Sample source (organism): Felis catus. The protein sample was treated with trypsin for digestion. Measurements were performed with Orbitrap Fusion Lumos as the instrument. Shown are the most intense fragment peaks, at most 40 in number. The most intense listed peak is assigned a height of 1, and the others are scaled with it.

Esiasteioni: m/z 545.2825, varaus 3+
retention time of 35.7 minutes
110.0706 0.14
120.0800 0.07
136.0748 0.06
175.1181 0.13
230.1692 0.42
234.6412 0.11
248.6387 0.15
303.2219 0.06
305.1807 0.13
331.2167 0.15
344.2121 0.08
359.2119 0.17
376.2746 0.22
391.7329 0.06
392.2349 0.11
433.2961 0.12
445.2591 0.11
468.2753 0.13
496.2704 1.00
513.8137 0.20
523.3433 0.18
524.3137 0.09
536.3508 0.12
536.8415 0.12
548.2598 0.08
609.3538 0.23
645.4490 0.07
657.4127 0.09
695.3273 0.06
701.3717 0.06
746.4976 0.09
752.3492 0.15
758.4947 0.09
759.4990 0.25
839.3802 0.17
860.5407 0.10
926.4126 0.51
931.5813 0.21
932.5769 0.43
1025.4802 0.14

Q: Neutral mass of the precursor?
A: It comes to 1632.826 Da, via (m/z − 1.00728) × 3.

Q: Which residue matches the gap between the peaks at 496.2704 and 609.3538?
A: Gap of 113.0834 observed, consistent with residue mass 113.0841 for leucine or isoleucine (L/I).

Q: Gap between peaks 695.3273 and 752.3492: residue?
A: Between the peaks lies a gap of 57.0219, matching glycine (G), for which the residue mass is 57.0215.

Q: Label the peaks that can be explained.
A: 110.0706 is immonium H, 120.0800 is immonium F, 175.1181 is y1, 230.1692 is tag ion, 248.6387 is b2(2+), 305.1807 is b3(2+), 331.2167 is a1, 359.2119 is b1, 468.2753 is a2, 496.2704 is b2, 548.2598 is y4, 609.3538 is b3, 695.3273 is y5, 752.3492 is y6, 839.3802 is y7, 926.4126 is y8, 1025.4802 is y9

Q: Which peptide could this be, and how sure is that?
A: [TMT6plex]-EHLVSSGFNQMR
Estimated confidence: confident

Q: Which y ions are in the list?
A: y1, y4, y5, y6, y7, y8 and y9.

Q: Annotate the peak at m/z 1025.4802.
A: m/z 1025.4802 is assigned as y9, that is, the last 9 residues (VSSGFNQMR), charge 1+.

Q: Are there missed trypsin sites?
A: Missed cleavages: none.

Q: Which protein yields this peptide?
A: Coronin (LOC101093982, A0ABI7WHQ9), residues 225 to 236.